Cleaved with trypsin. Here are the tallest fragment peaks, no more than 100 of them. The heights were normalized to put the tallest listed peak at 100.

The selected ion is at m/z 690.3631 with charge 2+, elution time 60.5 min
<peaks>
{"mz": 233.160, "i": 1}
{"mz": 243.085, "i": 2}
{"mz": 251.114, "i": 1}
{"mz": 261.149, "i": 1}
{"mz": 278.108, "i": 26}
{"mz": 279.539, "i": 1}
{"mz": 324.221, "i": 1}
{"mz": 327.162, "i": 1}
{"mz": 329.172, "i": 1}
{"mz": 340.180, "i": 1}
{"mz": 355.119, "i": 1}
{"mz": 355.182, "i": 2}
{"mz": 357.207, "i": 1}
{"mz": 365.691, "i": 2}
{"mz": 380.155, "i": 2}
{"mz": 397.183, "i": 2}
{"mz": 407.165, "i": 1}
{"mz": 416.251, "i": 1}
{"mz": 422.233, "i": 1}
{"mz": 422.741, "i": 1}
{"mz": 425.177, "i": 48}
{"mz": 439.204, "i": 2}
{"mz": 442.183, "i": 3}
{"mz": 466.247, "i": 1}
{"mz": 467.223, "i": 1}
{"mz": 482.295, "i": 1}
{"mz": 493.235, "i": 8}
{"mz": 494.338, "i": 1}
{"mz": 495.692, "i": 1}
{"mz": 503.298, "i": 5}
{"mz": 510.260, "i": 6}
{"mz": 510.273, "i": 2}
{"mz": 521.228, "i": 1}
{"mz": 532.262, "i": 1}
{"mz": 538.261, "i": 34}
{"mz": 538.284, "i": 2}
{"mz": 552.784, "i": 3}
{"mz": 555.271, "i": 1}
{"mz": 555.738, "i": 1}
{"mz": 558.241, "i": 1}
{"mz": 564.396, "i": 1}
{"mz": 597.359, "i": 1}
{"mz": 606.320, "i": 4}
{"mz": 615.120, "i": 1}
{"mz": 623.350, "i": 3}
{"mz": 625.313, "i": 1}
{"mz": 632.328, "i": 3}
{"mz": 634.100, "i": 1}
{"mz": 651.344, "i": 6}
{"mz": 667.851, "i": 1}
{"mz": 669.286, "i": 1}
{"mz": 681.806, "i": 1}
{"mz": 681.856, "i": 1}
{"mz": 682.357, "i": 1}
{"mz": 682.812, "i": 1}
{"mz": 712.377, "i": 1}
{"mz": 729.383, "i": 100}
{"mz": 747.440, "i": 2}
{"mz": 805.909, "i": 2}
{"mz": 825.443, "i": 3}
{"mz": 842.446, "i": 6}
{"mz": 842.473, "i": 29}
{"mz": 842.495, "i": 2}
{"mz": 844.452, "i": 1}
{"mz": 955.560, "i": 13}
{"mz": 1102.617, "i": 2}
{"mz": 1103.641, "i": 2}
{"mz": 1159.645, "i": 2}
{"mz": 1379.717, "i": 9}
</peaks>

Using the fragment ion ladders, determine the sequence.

For precursor m/z 690.3631 and charge 2+: neutral mass 1378.712 Da.

Here is the y series, read from the C-terminus and starting from water plus a proton (19.018):
y? 416.251: +397.233 = a gap (residues unknown)
y? 503.298: +87.047 = S
y? 632.328: +129.030 = E
y? 729.383: +97.055 = P
y? 842.473: +113.090 = L/I
y? 955.560: +113.087 = L/I
y? 1102.617: +147.057 = F
y? 1159.645: +57.028 = G
Mass difference, last y ion to MH+: 220.07 = Y with the terminal +57.02

b series, N-terminal residue first, counted from a proton (1.007):
b2 278.108: +277.101 = a gap that could be N + Y
b3 425.177: +147.069 = F
b4 538.261: +113.084 = L/I
b5 651.344: +113.083 = L/I

The steps fix (cam)-YGFLLPES[gap 397.233], where a mass stands for residues that they leave open. L is written for L/I.

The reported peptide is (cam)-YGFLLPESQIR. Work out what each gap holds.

- QIR: calculated 397.244, observed 397.233
The peptide's calculated mass is 1378.725 Da.

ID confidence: fairly confident, 90%
Assigned peaks: 278.108 [b2], 397.183 [a3], 407.165 [b3-H2O], 416.251 [y3], 425.177 [b3], 503.298 [y4], 538.261 [b4], 555.271 [internal PESQI], 623.350 [a5], 632.328 [y5], 651.344 [b5], 681.856 [prec-NH3^2], 682.357 [prec-NH3^2+i], 729.383 [y6], 825.443 [y7-NH3], 842.473 [y7], 955.560 [y8], 1102.617 [y9], 1159.645 [y10], 1379.717 [prec]